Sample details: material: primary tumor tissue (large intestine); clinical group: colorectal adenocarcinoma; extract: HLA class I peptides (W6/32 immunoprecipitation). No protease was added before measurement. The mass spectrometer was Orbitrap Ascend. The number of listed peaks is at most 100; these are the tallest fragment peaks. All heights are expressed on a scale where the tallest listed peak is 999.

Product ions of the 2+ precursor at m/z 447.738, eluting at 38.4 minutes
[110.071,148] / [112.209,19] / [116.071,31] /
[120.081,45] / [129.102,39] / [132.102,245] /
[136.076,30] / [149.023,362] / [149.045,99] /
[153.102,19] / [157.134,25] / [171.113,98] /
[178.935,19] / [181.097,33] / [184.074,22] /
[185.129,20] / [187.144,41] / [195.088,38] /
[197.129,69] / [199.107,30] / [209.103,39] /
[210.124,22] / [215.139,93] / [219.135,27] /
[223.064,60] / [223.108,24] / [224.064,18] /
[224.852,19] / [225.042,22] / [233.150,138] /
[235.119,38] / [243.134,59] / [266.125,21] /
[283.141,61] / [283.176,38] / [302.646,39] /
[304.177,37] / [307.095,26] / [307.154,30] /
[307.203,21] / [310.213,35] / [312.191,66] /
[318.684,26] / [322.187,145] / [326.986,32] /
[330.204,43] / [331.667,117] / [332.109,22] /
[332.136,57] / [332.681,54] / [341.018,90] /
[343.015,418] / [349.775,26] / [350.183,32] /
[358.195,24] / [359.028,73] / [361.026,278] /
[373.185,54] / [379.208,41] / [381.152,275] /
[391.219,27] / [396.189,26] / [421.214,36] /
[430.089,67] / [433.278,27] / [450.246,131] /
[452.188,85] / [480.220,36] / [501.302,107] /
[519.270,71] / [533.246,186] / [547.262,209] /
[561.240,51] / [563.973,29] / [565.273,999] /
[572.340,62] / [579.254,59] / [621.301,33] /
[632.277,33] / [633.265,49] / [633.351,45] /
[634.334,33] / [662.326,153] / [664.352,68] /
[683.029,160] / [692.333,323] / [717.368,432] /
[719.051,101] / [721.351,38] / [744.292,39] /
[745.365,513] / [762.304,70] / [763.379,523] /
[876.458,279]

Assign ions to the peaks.
ion	m/z
y1 +L	132.10
y2 +T	233.15
y3 +P	330.20
b2 +LA	185.13
b3 +H	322.19
b4 +G	379.21
b5 +A	450.25
b6 +D	565.27
b6++	283.14
b7 +P	662.33
b7++	331.67
b8 +T	763.38
y2-H2O	215.14
y3-H2O	312.19
y7-H2O	692.33
b3-H2O	304.18
b6-H2O	547.26
b8-H2O	745.37
b8-H2O++	373.19
a2	157.13
a7	634.33
int PT-CO	171.11
int PT-H2O	181.10
int HG	195.09
int PT	199.11
int AH	209.10
int AHG	266.13
int HGAD	381.15
imm(H)	110.07

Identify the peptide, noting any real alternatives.
LAHGADPTL
Posterior probability: 99%

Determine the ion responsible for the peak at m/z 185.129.
Ion: b2. m/z: 185.129. Corresponds to the first 2 residues (LA), charge 1+.

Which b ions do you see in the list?
b2, b3, b4, b5, b6, b7 and b8.

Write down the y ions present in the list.
y1, y2 and y3.

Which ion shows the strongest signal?
m/z 565.273 is labelled b6, which refers to the first 6 residues (LAHGAD), charge 1+.